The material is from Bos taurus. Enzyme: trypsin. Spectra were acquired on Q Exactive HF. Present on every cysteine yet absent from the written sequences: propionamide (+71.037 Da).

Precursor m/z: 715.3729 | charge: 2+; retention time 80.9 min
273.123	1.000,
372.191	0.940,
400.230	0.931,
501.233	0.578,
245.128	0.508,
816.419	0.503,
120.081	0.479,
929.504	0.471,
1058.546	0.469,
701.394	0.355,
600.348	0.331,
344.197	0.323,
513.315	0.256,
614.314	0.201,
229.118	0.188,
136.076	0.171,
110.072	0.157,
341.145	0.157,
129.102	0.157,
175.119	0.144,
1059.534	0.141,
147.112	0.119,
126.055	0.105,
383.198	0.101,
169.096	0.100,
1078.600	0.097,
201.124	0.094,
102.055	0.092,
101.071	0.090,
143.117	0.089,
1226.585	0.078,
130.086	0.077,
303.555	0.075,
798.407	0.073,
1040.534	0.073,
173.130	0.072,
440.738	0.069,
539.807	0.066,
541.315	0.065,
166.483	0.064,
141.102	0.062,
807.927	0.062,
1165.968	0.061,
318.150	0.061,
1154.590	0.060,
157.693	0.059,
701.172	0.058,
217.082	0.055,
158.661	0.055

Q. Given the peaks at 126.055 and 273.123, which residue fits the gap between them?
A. The gap amounts to 147.068; the matching residue is phenylalanine (F) at residue mass 147.068.

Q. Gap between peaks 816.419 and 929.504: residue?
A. The separation is 113.085, consistent with leucine or isoleucine (L/I) at residue mass 113.084.

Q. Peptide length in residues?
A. Its length is 13 residues.

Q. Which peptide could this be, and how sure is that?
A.
- (+27.99)-PFVELDTSLPAGR: probable, 90%

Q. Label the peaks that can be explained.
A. 102.055 immonium E, 120.081 immonium F, 126.055 b(1), 141.102 int(PA-CO), 169.096 int(PA), 173.130 int(SL-CO), 175.119 y(1), 201.124 int(SL), 217.082 int(DT), 229.118 int(VE), 245.128 a(2), 273.123 b(2), 344.197 a(3), 372.191 b(3), 400.230 y(4), 501.233 b(4), 513.315 y(5), 600.348 y(6), 614.314 b(5), 701.394 y(7), 798.407 y(8)-H2O, 816.419 y(8), 929.504 y(9), 1040.534 y(10)-H2O, 1058.546 y(10)